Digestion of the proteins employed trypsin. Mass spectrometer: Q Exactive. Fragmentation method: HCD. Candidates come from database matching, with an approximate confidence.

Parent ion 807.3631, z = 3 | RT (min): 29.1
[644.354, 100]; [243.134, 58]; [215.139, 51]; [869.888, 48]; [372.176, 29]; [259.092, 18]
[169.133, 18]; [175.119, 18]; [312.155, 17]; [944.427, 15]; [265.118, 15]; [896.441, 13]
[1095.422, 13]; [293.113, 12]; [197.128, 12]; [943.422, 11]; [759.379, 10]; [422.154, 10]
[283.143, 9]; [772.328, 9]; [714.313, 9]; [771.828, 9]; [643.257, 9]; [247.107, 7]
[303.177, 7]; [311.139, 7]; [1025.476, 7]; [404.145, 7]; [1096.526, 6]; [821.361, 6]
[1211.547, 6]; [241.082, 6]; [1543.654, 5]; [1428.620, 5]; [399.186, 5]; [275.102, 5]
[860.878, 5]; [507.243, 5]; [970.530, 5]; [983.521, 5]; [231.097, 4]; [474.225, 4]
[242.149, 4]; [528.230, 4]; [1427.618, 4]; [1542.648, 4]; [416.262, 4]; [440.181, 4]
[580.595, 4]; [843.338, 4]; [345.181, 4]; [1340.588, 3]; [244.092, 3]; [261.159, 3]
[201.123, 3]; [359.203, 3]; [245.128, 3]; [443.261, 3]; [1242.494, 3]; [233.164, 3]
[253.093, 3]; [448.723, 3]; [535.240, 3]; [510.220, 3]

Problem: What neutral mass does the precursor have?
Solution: It is 2419.067 Da, since (m/z − 1.00728) × 3 gives that value.

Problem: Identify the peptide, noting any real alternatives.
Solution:
- IEEYFPVDSEDAEHDPMLQR - 99%

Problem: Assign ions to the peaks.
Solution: int(PV-CO) = 169.133 | y1 = 175.119 | int(PV) = 197.128 | a2 = 215.139 | int(EE-CO) = 231.097 | int(EE-H2O) = 241.082 | int(LQ) = 242.149 | b2 = 243.134 | int(FP) = 245.128 | int(HD) = 253.093 | int(EE) = 259.092 | int(EY-CO) = 265.118 | int(EY-H2O) = 275.102 | int(YF-CO) = 283.143 | int(EY) = 293.113 | y2 = 303.177 | int(YF) = 311.139 | int(PVD) = 312.155 | b3 = 372.176 | int(PVDS) = 399.186 | int(EEY-H2O) = 404.145 | y3 = 416.262 | int(EEY) = 422.154 | int(EYF) = 440.181 | y7++ = 448.723 | a4 = 507.243 | int(PVDSE) = 528.230 | b4 = 535.240 | int(PVDSED) = 643.257 | y5 = 644.354 | y12++ = 714.313 | y6 = 759.379 | y13++ = 771.828 | y13++ 13C = 772.328 | y14++ = 821.361 | y15-H2O++ = 860.878 | y15++ = 869.888 | y7 = 896.441 | y16++ = 943.422 | y8 = 1025.476 | y9 = 1096.526 | y10 = 1211.547 | y11 = 1340.588 | y12 = 1427.618 | y12 13C = 1428.620 | y13 = 1542.648 | y13 13C = 1543.654